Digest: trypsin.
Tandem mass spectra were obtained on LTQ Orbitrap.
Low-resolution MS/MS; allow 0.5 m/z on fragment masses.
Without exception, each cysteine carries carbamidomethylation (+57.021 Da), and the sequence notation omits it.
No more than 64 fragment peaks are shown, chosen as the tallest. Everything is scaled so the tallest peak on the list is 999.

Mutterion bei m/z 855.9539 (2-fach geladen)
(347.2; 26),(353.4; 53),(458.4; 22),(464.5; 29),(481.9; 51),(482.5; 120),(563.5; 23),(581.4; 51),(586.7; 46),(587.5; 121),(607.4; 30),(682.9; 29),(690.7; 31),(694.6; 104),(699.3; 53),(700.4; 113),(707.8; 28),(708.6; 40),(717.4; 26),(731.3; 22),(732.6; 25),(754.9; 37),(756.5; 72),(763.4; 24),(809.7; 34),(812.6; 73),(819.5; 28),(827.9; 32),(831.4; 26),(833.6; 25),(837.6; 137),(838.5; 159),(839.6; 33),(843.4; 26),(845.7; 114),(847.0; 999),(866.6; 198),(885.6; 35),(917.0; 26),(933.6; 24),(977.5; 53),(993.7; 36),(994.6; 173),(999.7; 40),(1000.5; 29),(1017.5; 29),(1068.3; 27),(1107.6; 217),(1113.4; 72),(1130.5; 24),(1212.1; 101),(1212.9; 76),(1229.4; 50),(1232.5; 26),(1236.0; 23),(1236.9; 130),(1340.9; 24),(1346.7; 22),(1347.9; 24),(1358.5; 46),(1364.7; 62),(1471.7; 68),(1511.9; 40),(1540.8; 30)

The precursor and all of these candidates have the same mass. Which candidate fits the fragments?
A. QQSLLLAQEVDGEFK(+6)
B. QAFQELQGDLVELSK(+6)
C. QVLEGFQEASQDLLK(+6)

B, i.e. QAFQELQGDLVELSK(+6).

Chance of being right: 99%
What each peak is: b3 at 347.2, y3 at 353.4, b4-NH3 at 458.4, y4-H2O at 464.5, y4 at 482.5, y5-H2O at 563.5, y5 at 581.4, b5-NH3 at 587.5, y6 at 694.6, b6-NH3 at 700.4, b6 at 717.4, y13(2+) at 756.5, y7 at 809.7, b7 at 845.7, precursor-H2O(2+) at 847.0, y8 at 866.6, b8-NH3 at 885.6, y9-NH3 at 977.5, y9 at 994.6, b9 at 1017.5, y10 at 1107.6, b10 at 1130.5, y11 at 1236.9, y12-H2O at 1346.7, y12-NH3 at 1347.9, y12 at 1364.7, b13 at 1471.7, y13 at 1511.9, b14-H2O at 1540.8